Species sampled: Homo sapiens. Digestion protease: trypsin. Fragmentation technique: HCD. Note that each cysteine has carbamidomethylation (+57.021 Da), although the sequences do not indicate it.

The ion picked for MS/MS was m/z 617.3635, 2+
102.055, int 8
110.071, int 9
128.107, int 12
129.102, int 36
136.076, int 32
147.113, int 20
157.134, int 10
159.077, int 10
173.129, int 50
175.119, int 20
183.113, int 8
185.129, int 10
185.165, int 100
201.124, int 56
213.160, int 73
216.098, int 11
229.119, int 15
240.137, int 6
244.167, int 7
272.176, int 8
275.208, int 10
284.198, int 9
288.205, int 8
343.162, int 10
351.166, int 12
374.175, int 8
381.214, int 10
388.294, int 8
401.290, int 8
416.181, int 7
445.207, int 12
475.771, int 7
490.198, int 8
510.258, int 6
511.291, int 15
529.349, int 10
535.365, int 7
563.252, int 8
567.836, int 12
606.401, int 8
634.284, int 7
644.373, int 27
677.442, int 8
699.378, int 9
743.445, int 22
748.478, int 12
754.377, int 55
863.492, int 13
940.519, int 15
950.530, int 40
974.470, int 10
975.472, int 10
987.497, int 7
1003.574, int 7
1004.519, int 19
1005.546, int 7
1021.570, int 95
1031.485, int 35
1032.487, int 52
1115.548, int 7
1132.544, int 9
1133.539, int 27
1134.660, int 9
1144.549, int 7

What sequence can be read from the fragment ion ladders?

At charge 2+, a precursor m/z of 617.3635 gives a neutral mass of 1232.712 Da.

y ladder (C-terminus first), start = water + proton (19.018):
y1 147.113: +128.095 = K
y2 275.208: +128.095 = K
y3 388.294: +113.086 = L/I
y4 535.365: +147.071 = F
y5 606.401: +71.036 = A
y6 677.442: +71.041 = A
y7 748.478: +71.036 = A
y8 863.492: +115.014 = D
y9 950.530: +87.038 = S
y10 1021.570: +71.040 = A
y11 1134.660: +113.090 = L/I
MH+ minus the last y ion: 99.06 = V

b series from the N-terminal end, starting value H+ (1.007):
b2 213.160: +212.153 = perhaps L/I + V (order unknown)
b3 284.198: +71.038 = A
b ion 699.378: +415.180 = a gap that this step does not resolve

VLASDAAAFLKK is the matched peptide, and its calculated mass is 1232.713 Da. The masses do not tell L from I, so that choice is not read from the ladders.

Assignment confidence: confident
Annotated peaks:
* 185.165 = a2
* 1021.570 = y10
* 213.160 = b2
* 950.530 = y9
* 129.102 = y1-H2O
* 147.113 = y1
* 511.291 = y10++
* 863.492 = y8
* 748.478 = y7
* 567.836 = y11++
* 275.208 = y2
* 1134.660 = y11
* 284.198 = b3
* 699.378 = b8
* 606.401 = y5
* 677.442 = y6
* 388.294 = y3
* 1003.574 = y10-H2O
* 475.771 = y9++
* 535.365 = y4
Probably mixed in: VTGGYPFEAYK (2+, m/z 616.30): b2 201.124, y3 381.214, y4 510.258, y6 754.377, y8 974.470, y9 1031.485, y10 1132.544